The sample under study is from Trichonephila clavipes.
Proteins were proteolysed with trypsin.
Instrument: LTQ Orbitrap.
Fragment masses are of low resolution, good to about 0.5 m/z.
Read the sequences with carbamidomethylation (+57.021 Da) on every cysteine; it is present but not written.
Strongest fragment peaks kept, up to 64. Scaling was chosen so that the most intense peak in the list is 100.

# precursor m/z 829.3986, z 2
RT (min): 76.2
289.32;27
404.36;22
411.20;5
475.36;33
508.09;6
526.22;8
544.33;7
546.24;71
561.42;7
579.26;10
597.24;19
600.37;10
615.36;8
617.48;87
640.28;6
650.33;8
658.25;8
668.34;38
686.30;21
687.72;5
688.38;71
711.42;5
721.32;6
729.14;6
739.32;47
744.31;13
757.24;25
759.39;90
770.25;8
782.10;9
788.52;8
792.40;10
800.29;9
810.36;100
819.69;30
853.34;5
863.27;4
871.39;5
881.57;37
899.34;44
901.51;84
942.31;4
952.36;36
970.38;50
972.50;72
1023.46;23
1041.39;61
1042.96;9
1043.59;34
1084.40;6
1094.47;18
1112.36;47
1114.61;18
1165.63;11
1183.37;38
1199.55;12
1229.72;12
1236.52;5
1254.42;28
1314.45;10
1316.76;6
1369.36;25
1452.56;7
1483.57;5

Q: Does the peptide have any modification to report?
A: None.

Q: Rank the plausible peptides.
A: GLGGGSDAAAAAAAAAADGGR 0.99

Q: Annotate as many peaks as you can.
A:
mz,ion
289.32,y3+
404.36,y4+
475.36,y5+
546.24,y6+
617.48,y7+
688.38,y8+
759.39,y9+
901.51,y11+
972.50,y12+
1043.59,y13+
1114.61,y14+
1229.72,y15+
1316.76,y16+
744.31,y19++
544.33,b7+
615.36,b8+
686.30,b9+
757.24,b10+
899.34,b12+
970.38,b13+
1041.39,b14+
1112.36,b15+
1183.37,b16+
1254.42,b17+
1483.57,b20+
600.37,y7-NH3+
411.20,b6-H2O+
526.22,b7-H2O+
597.24,b8-H2O+
668.34,b9-H2O+
739.32,b10-H2O+
810.36,b11-H2O+
952.36,b13-H2O+
1023.46,b14-H2O+
1094.47,b15-H2O+
1165.63,b16-H2O+
1236.52,b17-H2O+
658.25,a9+
871.39,a12+
1084.40,a15+

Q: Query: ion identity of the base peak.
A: m/z 810.36, ion b11-H2O+, the first 11 residues (GLGGGSDAAAA), charge 1+ after loss of water.